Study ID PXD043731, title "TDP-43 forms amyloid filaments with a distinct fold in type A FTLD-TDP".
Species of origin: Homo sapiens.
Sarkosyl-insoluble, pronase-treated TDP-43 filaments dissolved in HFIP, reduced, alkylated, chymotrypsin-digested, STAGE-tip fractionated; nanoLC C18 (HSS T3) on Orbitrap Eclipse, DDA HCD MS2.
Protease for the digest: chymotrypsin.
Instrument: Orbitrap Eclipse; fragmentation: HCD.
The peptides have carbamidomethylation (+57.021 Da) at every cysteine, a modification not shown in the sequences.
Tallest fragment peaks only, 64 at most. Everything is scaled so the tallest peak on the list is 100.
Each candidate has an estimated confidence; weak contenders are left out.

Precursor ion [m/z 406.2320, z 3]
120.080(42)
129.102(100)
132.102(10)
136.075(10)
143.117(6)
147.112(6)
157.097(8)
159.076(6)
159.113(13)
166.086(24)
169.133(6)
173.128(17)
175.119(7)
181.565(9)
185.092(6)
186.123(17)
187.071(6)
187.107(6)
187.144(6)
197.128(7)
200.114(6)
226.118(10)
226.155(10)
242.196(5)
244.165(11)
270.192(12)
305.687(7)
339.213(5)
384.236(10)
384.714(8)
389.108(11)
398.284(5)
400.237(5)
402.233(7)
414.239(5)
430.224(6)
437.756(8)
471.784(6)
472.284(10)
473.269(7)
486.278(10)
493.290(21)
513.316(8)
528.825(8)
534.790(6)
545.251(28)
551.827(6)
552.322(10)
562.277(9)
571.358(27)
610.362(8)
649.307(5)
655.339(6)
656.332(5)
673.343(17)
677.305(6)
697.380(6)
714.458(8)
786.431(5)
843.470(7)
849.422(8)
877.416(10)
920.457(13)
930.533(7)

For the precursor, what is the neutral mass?
The m/z less the proton mass (1.00728), all multiplied by 3, is 1215.674 Da.

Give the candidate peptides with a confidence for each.
- RLCDKLGKNL	firm

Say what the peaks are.
b4 at 545.251, b5 at 673.343, b2 at 270.192, b8²⁺ at 486.278, y1 at 132.102, b6-H2O²⁺ at 384.714, a3 at 402.233, b3 at 430.224, b5-H2O at 655.339, b9-NH3²⁺ at 534.790, y4-NH3 at 414.239, b6 at 786.431, a2 at 242.196

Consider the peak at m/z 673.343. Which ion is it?
m/z 673.343 is labelled b5, which refers to the first 5 residues (RLCDK), charge 1+.

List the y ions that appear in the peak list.
y1.

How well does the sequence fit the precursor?
The calculated value is m/z 406.2325, and the resulting error is -1.3 ppm.